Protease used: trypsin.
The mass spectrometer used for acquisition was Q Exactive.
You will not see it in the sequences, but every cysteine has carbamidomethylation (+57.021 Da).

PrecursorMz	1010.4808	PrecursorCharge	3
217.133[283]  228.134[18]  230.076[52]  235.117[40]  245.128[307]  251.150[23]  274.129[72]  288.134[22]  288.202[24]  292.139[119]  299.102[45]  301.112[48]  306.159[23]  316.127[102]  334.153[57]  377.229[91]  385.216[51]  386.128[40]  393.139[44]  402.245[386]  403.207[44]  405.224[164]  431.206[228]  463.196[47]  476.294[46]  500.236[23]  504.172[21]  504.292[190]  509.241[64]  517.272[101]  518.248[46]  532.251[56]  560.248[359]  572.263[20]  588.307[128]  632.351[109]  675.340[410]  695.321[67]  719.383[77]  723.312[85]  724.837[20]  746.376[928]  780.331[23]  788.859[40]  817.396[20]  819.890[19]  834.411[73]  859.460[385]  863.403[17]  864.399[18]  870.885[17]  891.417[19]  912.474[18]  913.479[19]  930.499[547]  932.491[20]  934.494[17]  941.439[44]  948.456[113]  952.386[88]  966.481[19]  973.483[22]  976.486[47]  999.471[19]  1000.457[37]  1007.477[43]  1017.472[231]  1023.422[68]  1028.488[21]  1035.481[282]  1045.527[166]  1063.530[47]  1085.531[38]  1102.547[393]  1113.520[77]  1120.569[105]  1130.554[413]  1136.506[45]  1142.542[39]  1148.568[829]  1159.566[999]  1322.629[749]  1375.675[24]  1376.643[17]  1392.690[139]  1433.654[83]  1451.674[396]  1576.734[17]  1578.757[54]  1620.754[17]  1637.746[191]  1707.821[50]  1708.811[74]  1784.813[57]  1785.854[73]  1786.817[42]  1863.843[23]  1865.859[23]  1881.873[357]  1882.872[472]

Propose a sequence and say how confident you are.
1. GPHLVQSDNSIPFWEYGGDAIASADNIR	near certain, 99%

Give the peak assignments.
1159.566	y12+
746.376	y7+
1148.568	b11+
1322.629	y13+
930.499	y9+
1882.872	y17+ isotope
1130.554	b11-H2O+
675.340	y6+
1451.674	y14+
1102.547	y11+
402.245	y3+
859.460	y8+
560.248	internal PFWE
1881.873	y17+
245.128	internal PF
217.133	internal PF-CO
1035.481	b10+
1017.472	b10-H2O+
431.206	internal PFW
1637.746	y15+
504.292	b5+
1045.527	y10+
405.224	b4+
1392.690	b13+
588.307	y5+
292.139	b3+
948.456	b9+
632.351	b6+
1120.569	a11+
316.127	internal WE
517.272	y4+
377.229	a4+
723.312	internal PFWEY
1433.654	y14-H2O+
719.383	b7+
1708.811	b15+ isotope
834.411	b8+
274.129	b3-H2O+
509.241	b10-H2O++
1784.813	y16+
334.153	internal FW
1578.757	b14+
230.076	internal DN
385.216	y3-NH3+
1707.821	b15+
301.112	internal ADN
463.196	internal FWE
518.248	b10++
476.294	a5+
941.439	y17++
393.139	internal YGGD
235.117	internal PH
1142.542	b21++
1085.531	y11-NH3+
288.202	y2+
1375.675	b13-NH3+
1863.843	y17-H2O+
780.331	internal PFWEYG
251.150	internal HL
306.159	internal FW-CO
288.134	internal WE-CO
1028.488	y10-NH3+
913.479	y9-NH3+
228.134	internal VQ

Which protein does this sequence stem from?
LMAN1 (MEDL_21313, A0A8S3REJ3), residues 377 to 404 (not unique: other genes encoding it, 1).

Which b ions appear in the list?
b3, b4, b5, b6, b7, b8, b9, b10, b11, b13, b14, b15 and b21.

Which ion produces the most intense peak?
The identity of the m/z 1159.566 peak is y12+: the last 12 residues (GGDAIASADNIR), charge 1+.

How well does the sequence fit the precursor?
Calc. m/z 1010.4844, error -3.6 ppm.